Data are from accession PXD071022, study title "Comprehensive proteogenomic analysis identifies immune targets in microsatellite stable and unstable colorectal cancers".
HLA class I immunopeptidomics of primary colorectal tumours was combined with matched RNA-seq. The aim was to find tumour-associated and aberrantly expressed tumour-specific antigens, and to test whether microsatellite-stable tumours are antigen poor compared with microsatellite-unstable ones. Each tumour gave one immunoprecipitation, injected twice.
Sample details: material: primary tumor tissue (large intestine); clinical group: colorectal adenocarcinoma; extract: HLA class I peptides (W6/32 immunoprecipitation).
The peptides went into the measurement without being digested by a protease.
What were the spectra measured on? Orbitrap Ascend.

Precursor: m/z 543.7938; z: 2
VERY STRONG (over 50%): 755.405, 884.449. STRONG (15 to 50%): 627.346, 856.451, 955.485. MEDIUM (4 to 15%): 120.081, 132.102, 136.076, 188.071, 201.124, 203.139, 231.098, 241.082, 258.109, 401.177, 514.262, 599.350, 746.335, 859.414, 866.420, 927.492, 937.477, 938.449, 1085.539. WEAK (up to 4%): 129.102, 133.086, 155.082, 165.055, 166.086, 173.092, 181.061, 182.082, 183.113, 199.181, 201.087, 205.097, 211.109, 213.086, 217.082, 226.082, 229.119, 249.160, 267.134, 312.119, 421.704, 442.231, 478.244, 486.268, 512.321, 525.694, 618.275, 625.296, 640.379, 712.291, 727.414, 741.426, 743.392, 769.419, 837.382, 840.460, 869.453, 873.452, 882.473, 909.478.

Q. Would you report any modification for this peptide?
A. The answer is no.

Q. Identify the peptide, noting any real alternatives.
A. DERLLQEAL (prob. 99%)

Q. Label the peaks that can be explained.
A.
132.102,y1+
173.092,internal EA-CO
201.087,internal EA
203.139,y2+
217.082,a2+
258.109,internal QE
401.177,b3+
442.231,y4-H2O+
478.244,b8++
486.268,a4+
512.321,internal ERLL
514.262,b4+
599.350,a5+
627.346,b5+
727.414,a6+
755.405,b6+
856.451,a7+
884.449,b7+
927.492,a8+
937.477,b8-H2O+
938.449,b8-NH3+
955.485,b8+

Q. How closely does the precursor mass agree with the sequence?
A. Since the calculated m/z is 543.7931, the error works out to +1.2 ppm.

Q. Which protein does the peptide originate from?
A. Surfeit locus protein 6 (SURF6, O75683), residues 285 to 293.